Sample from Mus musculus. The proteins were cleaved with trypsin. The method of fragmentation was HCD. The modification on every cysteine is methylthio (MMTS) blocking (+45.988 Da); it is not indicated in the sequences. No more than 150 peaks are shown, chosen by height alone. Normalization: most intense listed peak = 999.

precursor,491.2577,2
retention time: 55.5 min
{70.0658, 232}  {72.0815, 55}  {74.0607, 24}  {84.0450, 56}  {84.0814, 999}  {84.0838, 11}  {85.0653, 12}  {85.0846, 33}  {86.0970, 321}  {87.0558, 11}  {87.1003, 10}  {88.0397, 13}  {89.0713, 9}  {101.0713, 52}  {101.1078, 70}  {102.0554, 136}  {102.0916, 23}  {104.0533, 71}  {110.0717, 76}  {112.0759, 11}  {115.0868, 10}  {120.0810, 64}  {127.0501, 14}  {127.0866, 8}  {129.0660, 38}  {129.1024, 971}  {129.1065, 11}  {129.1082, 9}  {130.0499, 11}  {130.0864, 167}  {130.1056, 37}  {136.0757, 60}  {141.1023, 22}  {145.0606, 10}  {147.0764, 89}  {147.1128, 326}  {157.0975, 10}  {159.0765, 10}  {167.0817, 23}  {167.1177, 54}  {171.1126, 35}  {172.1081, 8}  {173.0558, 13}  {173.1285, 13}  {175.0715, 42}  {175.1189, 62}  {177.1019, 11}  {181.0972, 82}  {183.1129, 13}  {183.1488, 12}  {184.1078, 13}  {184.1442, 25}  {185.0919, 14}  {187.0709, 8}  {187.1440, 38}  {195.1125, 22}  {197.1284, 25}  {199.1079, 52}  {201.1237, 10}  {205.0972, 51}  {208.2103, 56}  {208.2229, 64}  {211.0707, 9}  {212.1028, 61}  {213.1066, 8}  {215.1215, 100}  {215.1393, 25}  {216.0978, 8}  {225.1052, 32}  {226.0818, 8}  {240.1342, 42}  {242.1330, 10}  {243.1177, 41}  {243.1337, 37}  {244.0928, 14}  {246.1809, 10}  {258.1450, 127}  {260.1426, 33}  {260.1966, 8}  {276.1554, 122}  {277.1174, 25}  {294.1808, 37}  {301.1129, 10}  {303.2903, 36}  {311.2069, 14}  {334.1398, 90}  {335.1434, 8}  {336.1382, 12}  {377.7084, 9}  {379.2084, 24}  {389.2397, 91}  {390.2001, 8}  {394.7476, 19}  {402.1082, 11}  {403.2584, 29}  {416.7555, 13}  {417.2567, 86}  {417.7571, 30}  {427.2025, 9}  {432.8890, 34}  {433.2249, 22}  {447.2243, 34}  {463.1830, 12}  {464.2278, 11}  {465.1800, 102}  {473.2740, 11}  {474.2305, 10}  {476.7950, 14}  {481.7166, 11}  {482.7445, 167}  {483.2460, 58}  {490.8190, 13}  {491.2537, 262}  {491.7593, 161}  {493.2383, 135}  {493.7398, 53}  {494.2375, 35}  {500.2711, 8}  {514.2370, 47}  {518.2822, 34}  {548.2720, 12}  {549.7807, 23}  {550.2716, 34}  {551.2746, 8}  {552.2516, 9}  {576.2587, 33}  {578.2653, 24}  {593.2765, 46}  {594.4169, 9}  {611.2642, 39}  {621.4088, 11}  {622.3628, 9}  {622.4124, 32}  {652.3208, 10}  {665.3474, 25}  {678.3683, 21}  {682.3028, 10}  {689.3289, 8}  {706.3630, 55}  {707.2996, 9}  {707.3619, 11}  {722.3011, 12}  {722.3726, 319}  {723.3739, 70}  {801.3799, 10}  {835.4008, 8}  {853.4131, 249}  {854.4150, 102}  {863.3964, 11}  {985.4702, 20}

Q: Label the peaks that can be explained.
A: 147.1128: y1 +K; 276.1554: y2 +E; 389.2397: y3 +I; 518.2822: y4 +E; 665.3474: y5 +F; 722.3726: y6 +G; 853.4131: y7 +M; 260.1426: b2 +KM; 464.2278: b4 +GF; 593.2765: b5 +E; 706.3630: b6 +I; 835.4008: b7 +E; 129.1024: y1-H2O; 130.0864: y1-NH3; 258.1450: y2-H2O; 500.2711: y4-H2O; 242.1330: b2-H2O; 243.1177: b2-NH3; 689.3289: b6-NH3; 101.1078: a1; 678.3683: a6; 482.7445: p-NH3^2+; 491.2537: p^2+; 334.1398: int. GFE; 336.1382: int. MGF; 390.2001: int. FEI; 447.2243: int. GFEI; 465.1800: int. MGFE; 84.0450: E-H2O immonium; 84.0814: K-NH3 immonium; 86.0970: L/I immonium; 102.0554: E immonium; 104.0533: M immonium; 120.0810: F immonium; 85.0846: K-NH3 immonium isotope; 87.1003: L/I immonium isotope; 335.1434: int. GFE isotope; 483.2460: p-NH3^2+ isotope; 491.7593: p^2+ isotope; 707.3619: b6 isotope; 723.3739: y6 isotope; 854.4150: y7 isotope

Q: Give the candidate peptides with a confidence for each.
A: KMGFEIEK [99%]

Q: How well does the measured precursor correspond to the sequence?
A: From the calculated m/z, 491.2573, an error of +0.8 ppm follows.

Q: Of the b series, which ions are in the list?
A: b2, b4, b5, b6 and b7.

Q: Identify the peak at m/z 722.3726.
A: m/z 722.3726 is y6: the last 6 residues (GFEIEK), charge 1+.

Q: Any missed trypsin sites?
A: Missed cleavages: 1; C-terminal to K1.